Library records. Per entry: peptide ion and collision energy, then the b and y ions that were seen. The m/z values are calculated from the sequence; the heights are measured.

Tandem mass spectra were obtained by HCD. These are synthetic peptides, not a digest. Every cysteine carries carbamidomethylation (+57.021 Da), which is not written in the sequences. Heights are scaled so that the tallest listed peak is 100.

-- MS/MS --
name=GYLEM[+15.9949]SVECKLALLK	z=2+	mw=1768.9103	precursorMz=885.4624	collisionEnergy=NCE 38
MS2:
147.113, 58 (y1)
221.092, 100 (b2)
260.197, 56 (y2)
334.176, 45 (b3)
373.281, 21 (y3)
444.318, 33 (y4)
463.219, 11 (b4)
537.323, 2 (y9++)
557.402, 20 (y5)
580.839, 5 (y10++)
610.254, 3 (b5)
654.357, 4 (y11++)
685.497, 15 (y6)
718.878, 2 (y12++)
845.528, 23 (y7)
974.570, 32 (y8)
1073.639, 10 (y9)
1160.671, 21 (y10)
1213.523, 2 (b10)
1307.706, 4 (y11)
1436.749, 2 (y12)

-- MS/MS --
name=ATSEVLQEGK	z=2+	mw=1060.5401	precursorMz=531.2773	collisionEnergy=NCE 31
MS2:
147.113, 7 (y1)
173.092, 45 (b2)
204.134, 16 (y2)
333.177, 25 (y3)
337.198, 5 (y6++)
389.167, 7 (b4)
445.235, 3 (y8++)
461.235, 28 (y4)
574.320, 70 (y5)
673.388, 68 (y6)
802.430, 28 (y7)
889.463, 100 (y8)
990.510, 4 (y9)

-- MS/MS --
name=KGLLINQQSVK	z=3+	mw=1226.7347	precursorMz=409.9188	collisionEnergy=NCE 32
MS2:
147.113, 23 (y1)
186.124, 3 (b2)
246.181, 7 (y2)
299.208, 26 (b3)
333.213, 17 (y3)
412.292, 100 (b4)
461.272, 10 (y4)
525.376, 19 (b5)
589.330, 7 (y5)
639.419, 3 (b6)
703.373, 16 (y6)

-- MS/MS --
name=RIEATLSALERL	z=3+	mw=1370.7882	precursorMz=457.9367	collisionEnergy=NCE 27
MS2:
132.102, 9 (y1)
265.668, 8 (y4++)
270.192, 1 (b2)
286.164, 6 (b5++)
288.203, 7 (y2)
301.187, 3 (y5++)
342.706, 2 (b6++)
344.703, 7 (y6++)
386.222, 10 (b7++)
399.235, 15 (b3)
401.245, 3 (y7++)
417.246, 52 (y3)
470.272, 23 (b4)
530.330, 89 (y4)
571.320, 86 (b5)
601.367, 60 (y5)
620.854, 3 (b11++)
684.404, 50 (b6)
688.399, 100 (y6)
771.436, 13 (b7)
801.483, 14 (y7)
842.473, 15 (b8)

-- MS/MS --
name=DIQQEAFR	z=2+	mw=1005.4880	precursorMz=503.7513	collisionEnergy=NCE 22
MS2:
175.119, 13 (y1)
229.118, 54 (b2)
322.187, 21 (y2)
357.177, 28 (b3)
389.696, 100 (y6++)
393.224, 28 (y3)
446.238, 6 (y7++)
485.235, 7 (b4)
522.267, 34 (y4)
614.278, 6 (b5)
650.326, 72 (y5)
685.315, 3 (b6)
778.384, 74 (y6)
832.384, 2 (b7)

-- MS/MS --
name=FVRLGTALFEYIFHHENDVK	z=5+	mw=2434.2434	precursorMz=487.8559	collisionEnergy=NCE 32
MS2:
147.113, 48 (y1)
246.181, 81 (y2)
287.179, 2 (b5++)
361.208, 2 (y3)
373.221, 8 (b7++)
403.245, 13 (b3)
429.763, 4 (b8++)
439.709, 35 (y7++)
475.251, 11 (y4)
513.244, 47 (y8++)
516.329, 7 (b4)
569.786, 36 (y9++)
573.351, 4 (b5)
604.294, 16 (y5)
651.317, 42 (y10++)
674.398, 18 (b6)
715.839, 19 (y11++)
741.353, 52 (y6)
745.436, 100 (b7)
789.373, 13 (y12++)
858.520, 71 (b8)
1005.588, 7 (b9)
1025.480, 16 (y8)
1134.631, 9 (b10)

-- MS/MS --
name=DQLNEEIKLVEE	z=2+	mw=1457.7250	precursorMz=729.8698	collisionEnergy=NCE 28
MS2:
148.060, 16 (y1)
244.093, 100 (b2)
277.103, 19 (y2)
357.177, 19 (b3)
376.171, 5 (y3)
471.220, 5 (b4)
485.746, 4 (b8++)
489.255, 2 (y4)
542.288, 4 (b9++)
600.262, 8 (b5)
617.350, 23 (y5)
729.305, 5 (b6)
730.435, 12 (y6)
842.389, 9 (b7)
859.477, 8 (y7)
970.484, 6 (b8)
988.520, 9 (y8)
1083.568, 15 (b9)
1102.563, 14 (y9)
1182.636, 13 (b10)
1215.647, 9 (y10)

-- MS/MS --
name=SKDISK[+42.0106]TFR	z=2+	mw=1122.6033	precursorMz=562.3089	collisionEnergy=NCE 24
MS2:
175.119, 5 (y1)
216.134, 46 (b2)
322.187, 3 (y2)
331.161, 23 (b3)
423.235, 8 (y3)
444.245, 16 (b4)
518.793, 16 (y8++)
531.277, 3 (b5)
593.341, 9 (y4)
680.373, 50 (y5)
701.383, 3 (b6)
793.457, 30 (y6)
802.430, 2 (b7)
908.484, 100 (y7)
949.499, 2 (b8)

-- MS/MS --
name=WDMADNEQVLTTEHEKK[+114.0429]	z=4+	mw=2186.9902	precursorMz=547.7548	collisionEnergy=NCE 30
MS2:
261.156, 18 (y1)
302.114, 23 (b2)
328.180, 6 (y4++)
367.196, 3 (y8+++)
389.251, 10 (y2)
392.701, 3 (y5++)
433.154, 14 (b3)
443.225, 23 (y6++)
493.749, 67 (y7++)
504.191, 13 (b4)
518.293, 7 (y3)
550.291, 100 (y8++)
599.825, 62 (y9++)
619.218, 12 (b5)
655.352, 61 (y4)
663.854, 17 (y10++)
733.261, 11 (b6)
784.395, 7 (y5)
785.397, 5 (y12++)
842.910, 2 (y13++)
862.304, 10 (b7)
878.429, 3 (y14++)
885.442, 16 (y6)
986.490, 17 (y7)
990.362, 3 (b8)
1099.574, 8 (y8)